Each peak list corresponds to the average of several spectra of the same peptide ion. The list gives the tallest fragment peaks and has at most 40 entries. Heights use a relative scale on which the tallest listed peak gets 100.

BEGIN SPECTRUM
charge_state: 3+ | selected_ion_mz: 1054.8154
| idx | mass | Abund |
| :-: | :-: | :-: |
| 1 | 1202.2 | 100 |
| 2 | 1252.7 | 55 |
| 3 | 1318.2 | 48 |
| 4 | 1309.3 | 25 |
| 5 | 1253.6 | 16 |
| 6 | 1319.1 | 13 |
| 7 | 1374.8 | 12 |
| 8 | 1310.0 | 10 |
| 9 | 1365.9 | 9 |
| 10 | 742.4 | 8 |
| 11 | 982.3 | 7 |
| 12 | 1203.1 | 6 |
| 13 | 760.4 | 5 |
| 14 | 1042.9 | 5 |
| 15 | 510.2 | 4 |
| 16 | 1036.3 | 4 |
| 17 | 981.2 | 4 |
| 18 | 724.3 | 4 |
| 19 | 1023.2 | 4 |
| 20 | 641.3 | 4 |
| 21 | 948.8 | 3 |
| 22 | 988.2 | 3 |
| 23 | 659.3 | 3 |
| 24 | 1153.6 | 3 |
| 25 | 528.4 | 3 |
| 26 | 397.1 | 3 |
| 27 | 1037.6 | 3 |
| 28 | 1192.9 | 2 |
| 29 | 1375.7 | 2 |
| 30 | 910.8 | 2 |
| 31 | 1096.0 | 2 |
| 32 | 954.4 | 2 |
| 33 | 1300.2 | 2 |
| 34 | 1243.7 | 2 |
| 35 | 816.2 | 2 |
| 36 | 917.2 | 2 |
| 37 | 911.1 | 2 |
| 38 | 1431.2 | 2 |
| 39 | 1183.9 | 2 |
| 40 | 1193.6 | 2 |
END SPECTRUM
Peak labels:
y18++ 981.2
y20++ +TE 1096.0
y21++ +D 1153.6
y22++ +P 1202.2
y23++ +T 1252.7
y24++ +M 1318.2
y25++ +L 1374.8
y27+++ +TL 988.2
b5 528.4
b6 +M 659.3
b7 +T 760.4
y19-H2O++ 1036.3
y22-H2O++ 1192.9
y24-NH3++ 1310.0
b5-H2O 510.2
b6-H2O 641.3
b7-H2O 742.4
y25-H2O++ or y25-NH3++ 1365.9
Potential peptides:
- SLTLLMTPDTEGSFDVECLTTDHYTGGMK [0.90]
PTMs: none
Share of listed intensity explained: 72%
Bonds covered: 8 of 28
Source protein: Ceruloplasmin (Cp, P13635)
Location: 676-704
Species: Rattus norvegicus
Residues the ladder does not order: S1-L2, T3-L4, T10-E11, G12-K29

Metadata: The sample under study is from Rattus norvegicus. The fragmentation method was CID. The fragment scans are low resolution (about ±0.5 m/z).